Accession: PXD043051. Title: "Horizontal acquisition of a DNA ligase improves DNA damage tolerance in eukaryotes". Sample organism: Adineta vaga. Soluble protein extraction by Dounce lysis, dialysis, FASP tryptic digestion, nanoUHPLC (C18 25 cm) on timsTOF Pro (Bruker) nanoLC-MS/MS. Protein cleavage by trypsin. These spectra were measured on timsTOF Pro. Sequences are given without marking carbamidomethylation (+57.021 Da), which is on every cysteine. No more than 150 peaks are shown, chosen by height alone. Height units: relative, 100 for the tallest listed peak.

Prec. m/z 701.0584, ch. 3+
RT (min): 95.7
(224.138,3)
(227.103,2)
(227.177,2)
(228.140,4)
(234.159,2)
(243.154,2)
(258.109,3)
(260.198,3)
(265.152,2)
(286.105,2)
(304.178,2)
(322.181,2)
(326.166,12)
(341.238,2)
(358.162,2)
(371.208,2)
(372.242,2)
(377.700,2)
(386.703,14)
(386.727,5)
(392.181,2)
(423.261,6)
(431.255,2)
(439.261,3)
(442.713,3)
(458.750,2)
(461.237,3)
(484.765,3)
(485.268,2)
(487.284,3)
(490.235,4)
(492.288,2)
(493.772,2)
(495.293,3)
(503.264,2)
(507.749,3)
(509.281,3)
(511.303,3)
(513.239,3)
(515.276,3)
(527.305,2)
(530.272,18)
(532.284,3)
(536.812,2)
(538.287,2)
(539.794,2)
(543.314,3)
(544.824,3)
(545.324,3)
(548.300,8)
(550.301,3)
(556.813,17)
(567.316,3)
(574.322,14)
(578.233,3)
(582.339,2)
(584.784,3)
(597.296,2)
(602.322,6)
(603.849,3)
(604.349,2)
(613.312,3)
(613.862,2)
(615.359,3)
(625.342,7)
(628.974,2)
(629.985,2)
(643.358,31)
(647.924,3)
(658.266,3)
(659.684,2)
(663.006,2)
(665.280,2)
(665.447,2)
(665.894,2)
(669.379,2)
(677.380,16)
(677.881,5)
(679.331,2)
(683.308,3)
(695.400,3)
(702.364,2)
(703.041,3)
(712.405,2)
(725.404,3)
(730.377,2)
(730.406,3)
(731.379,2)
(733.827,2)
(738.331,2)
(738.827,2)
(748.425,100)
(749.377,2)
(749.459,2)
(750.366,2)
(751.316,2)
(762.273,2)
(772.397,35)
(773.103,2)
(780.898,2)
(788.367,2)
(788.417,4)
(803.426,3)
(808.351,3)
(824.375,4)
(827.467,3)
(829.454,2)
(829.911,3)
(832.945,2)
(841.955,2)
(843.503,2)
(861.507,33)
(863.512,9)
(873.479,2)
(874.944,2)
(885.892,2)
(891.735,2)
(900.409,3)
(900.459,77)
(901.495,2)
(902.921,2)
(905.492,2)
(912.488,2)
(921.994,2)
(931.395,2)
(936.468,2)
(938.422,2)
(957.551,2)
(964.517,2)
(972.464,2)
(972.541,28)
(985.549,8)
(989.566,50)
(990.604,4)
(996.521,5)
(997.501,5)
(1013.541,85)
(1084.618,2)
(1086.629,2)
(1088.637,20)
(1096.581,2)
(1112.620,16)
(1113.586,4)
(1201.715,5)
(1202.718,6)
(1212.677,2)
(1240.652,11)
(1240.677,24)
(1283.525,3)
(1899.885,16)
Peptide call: RFPELEQLVQLPLDYLK (near certain)
Precursor error: -4.1 ppm | Matched intensity: 68% | Cleavages seen: 12 of 16 | Precursor neutral mass: 2100.153 Da
Assignments:
y2+	260.198
y3+	423.261
y4+	538.287
y6+	748.425
y7+	861.507
y7++	431.255
y8+	989.566
y8++	495.293
y9+	1088.637
y9++	544.824
y10+	1201.715
b2+	304.178
b4+	530.272
b5+	643.358
b5++	322.181
b6+	772.397
b6++	386.703
b7+	900.459
b8+	1013.541
b9+	1112.620
b9++	556.813
b10+	1240.677
b11++	677.380
y6-H2O+	730.406
y7-H2O+	843.503
y8-NH3+	972.541
y16-NH3++	964.517
b4-NH3+	513.239
b5-H2O+	625.342
b6-H2O++	377.700
b8-NH3+	996.521
b9-NH3++	548.300
b15-H2O++	912.488
a5+	615.359
a8+	985.549
a9+	1084.618
a10+	1212.677
int. PE	227.103
int. EQ	258.109
int. LDY	392.181
int. PLDYL	602.322
y9++ 13C	545.324
b11++ 13C	677.881
y10+ 13C	1202.718